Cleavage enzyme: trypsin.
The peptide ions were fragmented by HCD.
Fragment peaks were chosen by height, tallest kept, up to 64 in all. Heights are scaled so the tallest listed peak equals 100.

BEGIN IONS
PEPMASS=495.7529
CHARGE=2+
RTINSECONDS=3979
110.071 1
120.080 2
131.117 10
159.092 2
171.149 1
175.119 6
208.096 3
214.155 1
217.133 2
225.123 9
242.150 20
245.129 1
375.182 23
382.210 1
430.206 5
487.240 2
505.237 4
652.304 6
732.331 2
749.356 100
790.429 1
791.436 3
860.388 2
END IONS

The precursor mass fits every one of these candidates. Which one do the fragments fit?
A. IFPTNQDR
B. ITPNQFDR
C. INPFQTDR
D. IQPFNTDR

D
Tally of matched b and y ions: 1 for A, 1 for B, 1 for C and 6 for D.

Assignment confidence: 99%
Ion assignments:
y1 175.119
y4 505.237
y5 652.304
y6 749.356
y6^2 375.182
b2 242.150
y6-NH3 732.331
y7-NH3 860.388
y7-H2O^2 430.206
b2-NH3 225.123
a2 214.155
p-NH3^2 487.240
internal-PF-CO 217.133
internal-PF 245.129
imm. F 120.080